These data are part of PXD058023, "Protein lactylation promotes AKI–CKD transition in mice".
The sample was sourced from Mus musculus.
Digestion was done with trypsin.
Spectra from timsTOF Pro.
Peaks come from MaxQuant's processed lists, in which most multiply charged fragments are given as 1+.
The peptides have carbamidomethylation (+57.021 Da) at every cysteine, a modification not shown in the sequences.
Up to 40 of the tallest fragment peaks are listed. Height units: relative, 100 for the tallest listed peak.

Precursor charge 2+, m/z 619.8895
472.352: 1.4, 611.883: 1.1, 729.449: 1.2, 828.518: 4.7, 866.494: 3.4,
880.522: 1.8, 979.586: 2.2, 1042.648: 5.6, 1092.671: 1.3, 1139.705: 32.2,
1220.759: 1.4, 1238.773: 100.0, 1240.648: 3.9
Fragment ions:
- y4, 472.352
- y6 +QE, 729.449
- y7 +V, 828.518
- y8 +K(+86.04), 1042.648
- y9 +P, 1139.705
- b7, 866.494
- b8 +L, 979.586
- b9 +L, 1092.671
- precursor, 1238.773
Assignment: VPK(+86.04)VQEVLLK
Probability correct: 0.90
Modifications: hydroxyisobutyrylation on K3
Chemical formula: C58H103N13O16
Calculated mass: 1237.7646 Da
Matched intensity: 95%
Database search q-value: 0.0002
From protein: Hypoxia up-regulated protein 1 (Hyou1, Q9JKR6)